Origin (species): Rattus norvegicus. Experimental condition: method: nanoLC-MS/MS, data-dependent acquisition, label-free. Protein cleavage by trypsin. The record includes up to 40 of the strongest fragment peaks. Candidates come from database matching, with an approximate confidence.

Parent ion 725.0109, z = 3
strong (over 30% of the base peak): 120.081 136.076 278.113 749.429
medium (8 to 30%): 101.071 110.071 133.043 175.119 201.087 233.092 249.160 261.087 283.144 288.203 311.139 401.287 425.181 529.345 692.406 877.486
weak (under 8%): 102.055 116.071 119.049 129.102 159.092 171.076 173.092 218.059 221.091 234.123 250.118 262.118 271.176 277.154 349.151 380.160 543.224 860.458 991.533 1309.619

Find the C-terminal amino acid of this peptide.
Arginine, i.e. R.

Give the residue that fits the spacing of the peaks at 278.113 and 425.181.
The spacing comes out at 147.068. That corresponds to phenylalanine (F), residue mass 147.068.

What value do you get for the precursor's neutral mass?
2172.011 Da, which is the difference m/z − 1.00728 multiplied by 3.

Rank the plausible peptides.
YNFYLYGC(cam)TNQGYQLLR, confident, 99%

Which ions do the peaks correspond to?
175.12	y1
288.20	y2
401.29	y3
529.35	y4
692.41	y5
749.43	y6
877.49	y7
991.53	y8
1309.62	y11
278.11	b2
425.18	b3
271.18	y2-17
860.46	y7-17
261.09	b2-17
250.12	a2
218.06	GC(cam) internal
221.09	YG internal
234.12	NF-28 internal
249.16	YL-28 internal
262.12	NF internal
277.15	YL internal
283.14	FY-28 internal
311.14	FY internal
349.15	QGY internal
101.07	Q immonium
120.08	F immonium
133.04	C(cam) immonium
136.08	Y immonium

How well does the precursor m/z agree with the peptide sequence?
The deviation from the calculated m/z of 725.0106 is +0.5 ppm.

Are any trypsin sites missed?
No.

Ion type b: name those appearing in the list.
b2 and b3.